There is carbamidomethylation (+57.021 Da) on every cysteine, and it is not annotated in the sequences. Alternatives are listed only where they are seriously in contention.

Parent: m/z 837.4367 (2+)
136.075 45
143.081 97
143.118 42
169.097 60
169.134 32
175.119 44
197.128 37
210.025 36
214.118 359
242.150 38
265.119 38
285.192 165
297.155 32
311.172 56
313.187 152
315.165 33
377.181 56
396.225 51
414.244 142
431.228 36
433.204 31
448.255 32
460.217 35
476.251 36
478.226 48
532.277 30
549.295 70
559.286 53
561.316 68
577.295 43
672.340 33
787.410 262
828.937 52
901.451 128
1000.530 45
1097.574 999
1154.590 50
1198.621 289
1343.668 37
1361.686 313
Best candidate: AAAVYTPVNPEFPAAR
P(correct): 99%
Lower-ranked matches: none found
Modifications: none; Precursor error: +0.9 ppm; Explained intensity: 87%; Backbone bonds with an ion: 11 of 15; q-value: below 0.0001; Taxon: Pseudomonas aeruginosa; Order not fixed by the main ion series: P10-E11, P13-A15
Identified fragments:
y1 +R 175.119
y4 +PAA 414.244
y5 +F 561.316
y7 +PE 787.410
y8 +N 901.451
y9 +V 1000.530
y10 +P 1097.574
y10²⁺ 549.295
y11 +T 1198.621
y12 +Y 1361.686
b2 +AA 143.081
b3 +A 214.118
b4 +V 313.187
b5 +Y 476.251
b6 +T 577.295
y6-H2O 672.340
y12-H2O 1343.668
b6-H2O 559.286
a4 285.192
a5 448.255
int(PA) 169.097
int(PV-CO) 169.134
int(PV) 197.128
int(AAV) 242.150
int(YT) 265.119
int(PVN) 311.172
imm Y 136.075

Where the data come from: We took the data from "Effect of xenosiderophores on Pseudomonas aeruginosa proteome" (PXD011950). organism=Pseudomonas aeruginosa PAO1. Experimental condition: strain: PAO1; material: cell lysate; medium: iron-starvation medium. enzyme=trypsin. Instrument of acquisition: Q Exactive.